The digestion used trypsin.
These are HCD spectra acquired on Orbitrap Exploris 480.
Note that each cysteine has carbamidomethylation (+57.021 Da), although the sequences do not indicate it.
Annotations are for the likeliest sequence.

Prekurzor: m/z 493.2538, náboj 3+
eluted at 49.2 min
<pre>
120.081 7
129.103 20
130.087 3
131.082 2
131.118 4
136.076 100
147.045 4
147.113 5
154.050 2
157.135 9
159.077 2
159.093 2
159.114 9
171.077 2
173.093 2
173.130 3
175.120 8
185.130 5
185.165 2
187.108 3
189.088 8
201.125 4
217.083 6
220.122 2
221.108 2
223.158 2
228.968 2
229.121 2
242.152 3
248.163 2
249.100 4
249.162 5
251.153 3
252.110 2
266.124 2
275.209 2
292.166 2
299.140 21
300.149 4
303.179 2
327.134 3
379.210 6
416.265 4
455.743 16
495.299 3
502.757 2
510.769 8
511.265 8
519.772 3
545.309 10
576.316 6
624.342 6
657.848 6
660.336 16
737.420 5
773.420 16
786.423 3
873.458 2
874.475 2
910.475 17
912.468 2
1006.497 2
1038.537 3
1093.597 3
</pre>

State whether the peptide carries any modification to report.
No.

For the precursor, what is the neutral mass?
1476.740 Da [(m/z − 1.00728) × 3].

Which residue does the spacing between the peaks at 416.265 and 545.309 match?
Observed difference: 129.044. Matching residue: glutamate (E). Residue mass: 129.043.

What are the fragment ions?
136.076: Y immonium
299.140: a2+
910.475: y7+
660.336: y5+
455.743: y7++
773.420: y6+
545.309: y4+
175.120: y1+
511.265: y8-NH3++
510.769: y8-H2O++
379.210: LQH internal
657.848: y10++
576.316: y9++
416.265: y3+
201.125: LD-CO internal
327.134: b2+
519.772: y8++
1038.537: y8+
242.152: LQ internal
251.153: HL internal
303.179: y2+
229.121: LD internal
223.158: HL-CO internal
266.124: QH internal

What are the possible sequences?
YYLQHLDELQR
Certainty: 99%

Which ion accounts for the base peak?
The signal at m/z 136.076 corresponds to Y immonium, namely the immonium ion of tyrosine.

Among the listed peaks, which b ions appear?
b2.

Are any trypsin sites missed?
No missed sites.